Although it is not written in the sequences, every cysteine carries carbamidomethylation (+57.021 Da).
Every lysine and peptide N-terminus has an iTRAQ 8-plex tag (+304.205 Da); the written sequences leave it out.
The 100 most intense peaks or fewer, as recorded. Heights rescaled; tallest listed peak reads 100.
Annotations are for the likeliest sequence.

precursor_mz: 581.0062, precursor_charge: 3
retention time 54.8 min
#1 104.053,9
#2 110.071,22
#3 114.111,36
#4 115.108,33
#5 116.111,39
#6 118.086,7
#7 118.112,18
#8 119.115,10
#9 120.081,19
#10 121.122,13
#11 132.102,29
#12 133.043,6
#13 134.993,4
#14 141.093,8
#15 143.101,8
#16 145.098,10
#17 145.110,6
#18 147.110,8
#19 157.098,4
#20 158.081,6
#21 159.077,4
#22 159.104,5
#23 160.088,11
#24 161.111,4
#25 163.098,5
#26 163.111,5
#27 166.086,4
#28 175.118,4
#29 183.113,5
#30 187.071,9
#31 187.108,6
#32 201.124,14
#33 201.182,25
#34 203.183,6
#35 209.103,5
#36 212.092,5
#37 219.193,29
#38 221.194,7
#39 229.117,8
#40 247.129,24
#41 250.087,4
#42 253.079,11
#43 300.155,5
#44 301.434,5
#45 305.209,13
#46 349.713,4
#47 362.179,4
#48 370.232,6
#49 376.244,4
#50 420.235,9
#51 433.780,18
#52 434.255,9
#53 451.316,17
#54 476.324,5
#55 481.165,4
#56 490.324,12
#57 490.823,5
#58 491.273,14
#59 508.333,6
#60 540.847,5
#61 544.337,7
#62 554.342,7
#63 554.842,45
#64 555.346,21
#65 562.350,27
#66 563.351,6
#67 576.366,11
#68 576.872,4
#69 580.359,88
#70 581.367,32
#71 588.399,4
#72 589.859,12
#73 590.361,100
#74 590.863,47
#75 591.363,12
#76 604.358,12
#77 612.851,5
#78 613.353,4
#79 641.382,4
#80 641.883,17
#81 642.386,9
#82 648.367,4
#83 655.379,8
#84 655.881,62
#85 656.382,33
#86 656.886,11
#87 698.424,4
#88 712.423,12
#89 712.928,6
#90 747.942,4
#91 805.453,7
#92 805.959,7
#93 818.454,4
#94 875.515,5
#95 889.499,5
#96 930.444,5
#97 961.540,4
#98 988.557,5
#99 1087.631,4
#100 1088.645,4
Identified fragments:
ion	m/z
y1 +L	132.102
y2 +D	247.129
b1 +E	434.255
b2 2+ +K	433.780
b3 2+ +L	490.324
b4 2+ +E	554.842
b5 2+ +A	590.361
b6 2+ +M	655.881
b7 2+ +I	712.423
b8 2+ +A	747.942
b9 2+ +D	805.453
y2-H2O	229.117
y3-H2O	300.155
immonium M	104.053
intact tag	305.209
tag reporter	114.111
tag reporter	115.108
tag reporter	116.111
tag reporter	118.112
tag reporter	119.115
tag reporter	121.122
b3 2+ isotope	490.823
b4 2+ isotope	555.346
b5 2+ isotope	590.863
b5 2+ 2nd isotope	591.363
b6 2+ isotope	656.382
b6 2+ 2nd isotope	656.886
b7 2+ isotope	712.928
b9 2+ isotope	805.959
Top candidate: EKLEAMIADL
ID confidence: 0.99
Precursor mass error: +0.9 ppm
Bonds covered: 9 of 9
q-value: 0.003
Neutral mass: 1739.997 Da
Peptide ends: one end was not made by the enzyme

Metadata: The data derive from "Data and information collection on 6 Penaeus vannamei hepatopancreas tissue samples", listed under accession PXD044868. The biological source of the sample is Penaeus vannamei. Sample conditions: material: hepatopancreas; treatment: white spot syndrome virus infection; time: 12 h post infection. Proteolytic enzyme: trypsin. Instrument: Q Exactive HF.